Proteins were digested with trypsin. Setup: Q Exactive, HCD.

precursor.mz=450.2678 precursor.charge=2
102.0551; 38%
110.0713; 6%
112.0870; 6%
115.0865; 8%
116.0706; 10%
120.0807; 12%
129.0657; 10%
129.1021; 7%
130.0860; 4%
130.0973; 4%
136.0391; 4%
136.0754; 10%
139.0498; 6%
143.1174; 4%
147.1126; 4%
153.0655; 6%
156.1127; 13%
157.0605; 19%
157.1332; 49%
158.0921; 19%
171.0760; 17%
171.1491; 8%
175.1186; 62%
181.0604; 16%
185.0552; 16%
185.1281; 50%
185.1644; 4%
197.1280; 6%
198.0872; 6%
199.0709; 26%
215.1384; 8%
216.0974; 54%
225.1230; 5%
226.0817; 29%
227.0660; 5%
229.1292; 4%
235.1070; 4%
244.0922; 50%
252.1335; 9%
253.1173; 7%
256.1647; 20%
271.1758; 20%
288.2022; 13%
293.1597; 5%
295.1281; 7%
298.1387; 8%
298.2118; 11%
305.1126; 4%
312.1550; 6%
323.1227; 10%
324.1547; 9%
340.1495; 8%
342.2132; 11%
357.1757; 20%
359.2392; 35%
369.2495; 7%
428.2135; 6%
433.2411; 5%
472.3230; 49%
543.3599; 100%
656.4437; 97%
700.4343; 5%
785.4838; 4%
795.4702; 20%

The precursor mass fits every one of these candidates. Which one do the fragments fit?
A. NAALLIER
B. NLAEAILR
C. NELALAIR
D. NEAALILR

C, which is NELALAIR.

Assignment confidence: 0.99
Explained peaks:
* 102.0551 = E immonium
* 112.0870 = R-NH3 immonium
* 157.1332 = int(LA-CO)
* 158.0921 = y1-NH3+
* 175.1186 = y1+
* 185.1281 = int(LA)
* 216.0974 = a2+
* 226.0817 = b2-H2O+
* 227.0660 = b2-NH3+
* 244.0922 = b2+
* 256.1647 = int(ALA)
* 271.1758 = y2-NH3+
* 288.2022 = y2+
* 298.2118 = int(LAL)
* 340.1495 = b3-NH3+
* 342.2132 = y3-NH3+
* 357.1757 = b3+
* 359.2392 = y3+
* 369.2495 = int(LALA)
* 428.2135 = b4+
* 472.3230 = y4+
* 543.3599 = y5+
* 656.4437 = y6+
* 785.4838 = y7+